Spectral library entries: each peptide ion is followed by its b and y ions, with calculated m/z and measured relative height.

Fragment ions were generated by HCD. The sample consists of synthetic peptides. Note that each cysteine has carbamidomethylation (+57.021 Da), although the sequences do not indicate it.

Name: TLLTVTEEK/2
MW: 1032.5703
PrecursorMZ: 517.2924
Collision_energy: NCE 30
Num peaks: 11
147.11 15 y1
215.14 72 b2
276.16 8 y2
328.22 7 b3
405.20 2 y3
410.23 3 y7++
506.25 17 y4
605.31 18 y5
706.36 56 y6
819.45 100 y7
932.53 3 y8

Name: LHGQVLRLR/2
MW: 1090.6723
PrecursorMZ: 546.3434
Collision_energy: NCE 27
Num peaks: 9
175.12 100 y1
251.15 71 b2
288.20 17 y2
421.27 38 y7++
436.23 15 b4
489.80 76 y8++
804.48 16 b7
841.54 59 y7
917.57 34 b8

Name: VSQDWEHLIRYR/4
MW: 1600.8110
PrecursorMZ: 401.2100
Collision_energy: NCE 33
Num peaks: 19
175.12 14 y1
187.11 6 b2
286.51 2 y6+++
304.19 5 y4++
338.18 6 y2
360.73 15 y5++
391.55 3 y8+++
429.26 62 y6++
429.89 3 y9+++
472.58 1 y10+++
493.78 48 y7++
494.28 29 y3
586.82 100 y8++
607.37 5 y4
644.33 99 y9++
708.36 5 y10++
720.45 5 y5
857.51 2 y6
986.55 1 y7

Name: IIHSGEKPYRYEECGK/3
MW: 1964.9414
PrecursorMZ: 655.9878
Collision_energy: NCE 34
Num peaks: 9
147.11 43 y1
204.13 18 y2
364.16 31 y3
364.23 20 b3
665.32 28 y10++
758.35 29 y12++
801.86 100 y13++
870.39 46 y14++
1201.53 36 y9

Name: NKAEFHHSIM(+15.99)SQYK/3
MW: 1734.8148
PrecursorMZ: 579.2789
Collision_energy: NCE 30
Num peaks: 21
147.11 19 y1
243.15 11 b2
310.18 10 y2
314.18 6 b3
432.71 3 b7++
443.22 2 b4
476.23 6 b8++
505.24 26 y8++
525.27 6 y4
573.77 9 y9++
647.31 12 y10++
672.30 7 y5
711.83 20 y11++
713.83 6 b12++
727.35 15 b6
747.35 100 y12++
785.39 10 y6
811.39 10 y13++
864.41 2 b7
872.42 25 y7
1009.48 10 y8

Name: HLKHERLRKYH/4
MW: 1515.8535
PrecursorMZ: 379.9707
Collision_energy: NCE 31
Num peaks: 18
156.08 29 y1
251.15 18 b2
258.66 1 b4++
291.51 4 y6+++
319.14 3 y2
334.53 2 y7+++
357.55 3 b8+++
358.71 2 y5++
379.25 2 b3
400.25 7 b9+++
422.91 22 y9+++
436.76 4 y6++
454.60 16 b10+++
460.61 100 y10+++
501.29 25 y7++
535.82 2 b8++
569.82 39 y8++
633.86 17 y9++

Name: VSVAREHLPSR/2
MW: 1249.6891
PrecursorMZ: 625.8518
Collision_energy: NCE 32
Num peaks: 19
175.12 100 y1
187.11 20 b2
286.18 7 b3
359.20 91 y3
390.21 12 b7++
446.75 10 b8++
447.75 6 y7++
472.29 30 y4
483.27 12 y8++
513.31 27 b5
532.80 11 y9++
576.32 8 y10++
609.35 79 y5
642.36 30 b6
738.39 30 y6
779.42 34 b7
892.50 92 b8
894.49 11 y7
1076.58 23 b10

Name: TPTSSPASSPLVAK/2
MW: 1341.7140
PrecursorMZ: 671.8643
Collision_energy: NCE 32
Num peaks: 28
147.11 10 y1
199.11 39 b2
218.15 24 y2
300.16 12 b3
317.22 8 y3
387.19 9 b4
430.30 1 y4
435.26 19 y9++
474.22 12 b5
478.77 5 y10++
527.36 27 y5
571.27 1 b6
572.81 1 y12++
614.39 9 y6
621.34 23 y13++
642.31 2 b7
701.42 13 y7
729.34 1 b8
772.46 10 y8
816.37 5 b9
869.51 100 y9
956.54 26 y10
1026.51 6 b11
1043.57 28 y11
1125.58 1 b12
1144.62 23 y12
1196.62 1 b13
1241.67 1 y13